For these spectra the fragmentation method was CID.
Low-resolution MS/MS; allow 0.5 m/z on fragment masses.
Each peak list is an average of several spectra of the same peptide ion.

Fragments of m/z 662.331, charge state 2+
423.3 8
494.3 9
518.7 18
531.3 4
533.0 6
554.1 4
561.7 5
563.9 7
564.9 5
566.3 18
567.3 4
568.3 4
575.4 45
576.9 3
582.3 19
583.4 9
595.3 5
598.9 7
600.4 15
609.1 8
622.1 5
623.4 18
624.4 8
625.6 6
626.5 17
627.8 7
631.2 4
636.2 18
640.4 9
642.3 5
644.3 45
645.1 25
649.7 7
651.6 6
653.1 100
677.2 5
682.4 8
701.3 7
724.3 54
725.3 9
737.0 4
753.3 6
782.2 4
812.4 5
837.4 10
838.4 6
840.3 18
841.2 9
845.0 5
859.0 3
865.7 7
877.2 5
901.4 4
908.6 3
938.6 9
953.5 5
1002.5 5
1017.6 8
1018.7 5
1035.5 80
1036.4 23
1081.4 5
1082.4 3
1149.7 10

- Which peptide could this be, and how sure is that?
  SSNPTLTEATFR
ID confidence: 0.99

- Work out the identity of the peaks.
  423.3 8 y3+
494.3 9 y4+
518.7 18 y9++
531.3 4 ?
533.0 6 ?
554.1 4 ?
561.7 5 ?
563.9 7 ?
564.9 5 ?
566.3 18 ?
567.3 4 ?
568.3 4 ?
575.4 45 y10++
576.9 3 ?
582.3 19 b6-H2O+
583.4 9 b6-H2O+ isotope
595.3 5 ?
598.9 7 ?
600.4 15 b6+
609.1 8 ?
622.1 5 ?
623.4 18 y5+
624.4 8 y5+ isotope
625.6 6 ?
626.5 17 ?
627.8 7 ?
631.2 4 ?
636.2 18 ?
640.4 9 ?
642.3 5 ?
644.3 45 ?
645.1 25 ?
649.7 7 ?
651.6 6 ?
653.1 100 prec-H2O++
677.2 5 ?
682.4 8 ?
701.3 7 ?
724.3 54 y6+
725.3 9 y6+ isotope
737.0 4 ?
753.3 6 ?
782.2 4 ?
812.4 5 b8-H2O+
837.4 10 y7+
838.4 6 y7+ isotope
840.3 18 ?
841.2 9 ?
845.0 5 ?
859.0 3 ?
865.7 7 ?
877.2 5 ?
901.4 4 ?
908.6 3 ?
938.6 9 y8+
953.5 5 ?
1002.5 5 b10+
1017.6 8 y9-H2O+
1018.7 5 y9-H2O+ isotope
1035.5 80 y9+
1036.4 23 y9+ isotope
1081.4 5 ?
1082.4 3 ?
1149.7 10 y10+

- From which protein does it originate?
  Sister chromatid cohesion protein pds5 (pds5, Q9HFF5), residues 552 to 563.

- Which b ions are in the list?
  b6 and b10.

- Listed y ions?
  y3, y4, y5, y6, y7, y8, y9 and y10.